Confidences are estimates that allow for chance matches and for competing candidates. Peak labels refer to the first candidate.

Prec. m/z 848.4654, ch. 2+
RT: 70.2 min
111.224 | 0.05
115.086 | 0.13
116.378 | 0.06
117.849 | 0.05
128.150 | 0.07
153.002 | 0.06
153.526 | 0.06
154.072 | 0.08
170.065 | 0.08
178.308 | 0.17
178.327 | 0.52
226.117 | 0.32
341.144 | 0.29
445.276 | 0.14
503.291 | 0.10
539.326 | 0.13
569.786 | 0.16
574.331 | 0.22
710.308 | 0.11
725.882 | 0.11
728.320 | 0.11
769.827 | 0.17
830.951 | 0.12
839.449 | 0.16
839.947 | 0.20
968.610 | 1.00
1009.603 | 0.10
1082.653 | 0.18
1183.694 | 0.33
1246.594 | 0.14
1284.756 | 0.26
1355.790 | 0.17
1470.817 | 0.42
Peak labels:
* 968.610 = y9
* 1470.817 = y14
* 1183.694 = y11
* 226.117 = b2
* 341.144 = b3
* 1284.756 = y12
* 839.947 = precursor-NH3 2+
* 1082.653 = y10
* 1355.790 = y13
* 839.449 = precursor-H2O 2+
* 445.276 = y4
* 728.320 = b7
* 710.308 = b7-H2O
ID: PQDATTNPSLILQAVK
Assignment confidence: high
Modifications: none
Error: -2.4 ppm
Bonds covered: 7 of 15
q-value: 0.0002
Observed mass: 1694.916 Da
Residues the ladder does not order: P1-Q2, P8-L12, Q13-K16

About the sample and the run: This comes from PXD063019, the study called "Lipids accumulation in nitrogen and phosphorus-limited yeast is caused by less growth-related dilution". Species listed for the study: Yarrowia lipolytica and Rhodotorula toruloides. The proteins underwent trypsin digestion. Precursor fragmentation: HCD.